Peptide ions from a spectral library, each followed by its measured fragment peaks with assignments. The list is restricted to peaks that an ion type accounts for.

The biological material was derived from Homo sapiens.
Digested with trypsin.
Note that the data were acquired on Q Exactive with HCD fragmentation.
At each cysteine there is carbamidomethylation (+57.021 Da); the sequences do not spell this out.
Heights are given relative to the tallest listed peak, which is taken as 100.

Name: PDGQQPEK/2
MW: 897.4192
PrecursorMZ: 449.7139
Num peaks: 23
129.102 100 y1-H2O
130.086 45 y1-NH3
147.112 51 y1
173.056 11 int DG
185.092 45 a2
199.106 20 int PE-CO
213.087 36 b2
226.116 8 int QP
227.101 23 int PE
270.108 16 b3
276.155 17 y2
301.113 14 int DGQ
370.168 11 a4
373.207 74 y3
398.166 18 b4
440.710 13 precursor-H2O++
484.240 19 y4-NH3
509.198 9 b5-NH3
526.224 21 b5
686.342 41 y6
752.322 11 b7
784.350 11 y7-NH3
801.372 58 y7
Conf.: high, 99%

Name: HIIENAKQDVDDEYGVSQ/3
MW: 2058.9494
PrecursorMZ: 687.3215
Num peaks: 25
110.071 74 imm. H
130.050 45 y1-NH3
136.075 72 imm. Y
147.076 66 y1
187.109 5 int VS
199.180 9 int II-CO
216.097 11 y2-H2O
217.081 29 y2-NH3
223.155 47 a2
227.175 10 int II
234.108 100 y2
244.094 6 int EN
251.150 28 b2
346.223 10 b3-H2O
364.233 7 b3
493.274 5 b4
607.320 6 b5
632.321 5 b11++
678.357 16 b6
681.318 12 precursor-H2O+++
754.351 11 b13++
864.395 24 b15++
913.929 36 b16++
948.442 5 b17-H2O++
957.444 12 b17++
Conf.: high, 99%